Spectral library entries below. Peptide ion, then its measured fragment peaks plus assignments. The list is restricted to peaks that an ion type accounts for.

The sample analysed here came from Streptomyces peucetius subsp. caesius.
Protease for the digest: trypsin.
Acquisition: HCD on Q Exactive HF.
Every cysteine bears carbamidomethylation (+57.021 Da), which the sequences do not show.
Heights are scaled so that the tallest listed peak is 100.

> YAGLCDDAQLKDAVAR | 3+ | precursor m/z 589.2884
136.0759=100.0 (imm(Y))
175.1191=30.0 (y1)
207.1127=46.6 (a2)
235.1071=20.0 (b2)
274.1185=31.1 (b3-18)
292.1307=16.7 (b3)
416.2603=23.7 (y4)
531.2916=21.3 (y5)
659.3851=15.7 (y6)
681.3237=20.2 (y12(2+))
772.4716=15.7 (y7)
Match confidence: 0.99

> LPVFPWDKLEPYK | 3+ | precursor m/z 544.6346
120.0809=67.1 (imm(F))
129.1024=53.1 (y1-18)
130.0863=35.7 (y1-17)
147.1126=66.4 (y1)
159.0917=23.5 (imm(W))
183.1491=23.6 (a2)
211.1445=16.1 (b2)
310.1766=17.1 (y2)
344.1967=26.8 (internal PVF)
407.2299=60.8 (y3)
518.2634=18.9 (y4-18)
588.3082=100.0 (y9(2+))
649.3556=31.8 (y5)
661.8420=30.6 (y10(2+))
769.3865=36.2 (internal PWDKLE)
777.4523=21.0 (y6)
892.4767=21.0 (y7)
1078.5472=30.2 (y8)
1175.6134=49.3 (y9)
Match confidence: 0.99

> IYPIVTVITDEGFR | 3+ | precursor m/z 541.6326
120.0810=31.5 (imm(F))
136.0758=79.4 (imm(Y))
158.0926=11.5 (y1-17)
173.1288=13.0 (internal VT-28)
175.1190=37.5 (y1)
183.1131=8.4 (internal VT-18)
183.1493=86.5 (internal PI-28)
185.1649=15.2 (internal IV-28)
201.1231=17.3 (internal VT)
211.1443=84.0 (internal PI)
213.1603=8.7 (internal IV)
217.0822=11.3 (internal TD)
249.1599=61.1 (a2)
277.1536=19.1 (b2)
305.1615=8.0 (y2-17)
310.2130=40.4 (internal PIV)
374.2084=10.3 (b3)
379.2091=49.4 (y3)
411.2618=16.4 (internal PIVT)
490.2419=10.4 (y4-18)
508.2520=92.4 (y4)
510.3311=8.9 (internal PIVTV)
623.2806=55.6 (y5)
669.3973=10.7 (b6-18)
724.3258=100.0 (y6)
837.4123=49.1 (y7)
936.4756=7.6 (y8)
1037.5239=18.8 (y9)
1136.5865=22.2 (y10)
Match confidence: 0.99

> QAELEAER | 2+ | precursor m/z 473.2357
84.0453=23.5 (imm(E-18))
86.0971=100.0 (imm(L/I))
101.0715=14.4 (a1)
102.0554=36.8 (imm(E))
112.0878=11.5 (imm(R-17))
158.0928=13.3 (y1-17)
172.1084=15.7 (a2)
175.1194=71.7 (y1)
182.0928=32.5 (b2-18)
183.0762=26.4 (b2-17)
200.1036=12.4 (b2)
304.1624=13.8 (y2)
311.1363=14.9 (b3-18)
312.1195=18.6 (b3-17)
329.1481=8.5 (b3)
375.1989=67.6 (y3)
464.2304=93.5 (p-18(2+))
486.2318=17.3 (y4-18)
504.2435=75.2 (y4)
553.2657=7.9 (b5-18)
617.3248=44.8 (y5)
746.3693=28.1 (y6)
Match confidence: 0.99

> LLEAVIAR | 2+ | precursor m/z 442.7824
72.0816=6.0 (imm(V))
86.0970=100.0 (imm(L/I))
112.0872=3.1 (imm(R-17))
175.1196=12.7 (y1)
199.1805=60.2 (a2)
201.0883=2.9 (internal EA)
215.1400=3.7 (internal LE-28)
227.1754=18.0 (b2)
229.1307=3.3 (y2-17)
243.1344=2.3 (internal LE)
246.1570=5.8 (y2)
300.1562=4.2 (internal EAV)
359.2408=7.6 (y3)
458.3093=8.4 (y4)
529.3474=17.9 (y5)
640.3848=3.3 (y6-18)
658.3907=35.6 (y6)
771.4684=5.1 (y7)
Match confidence: 0.99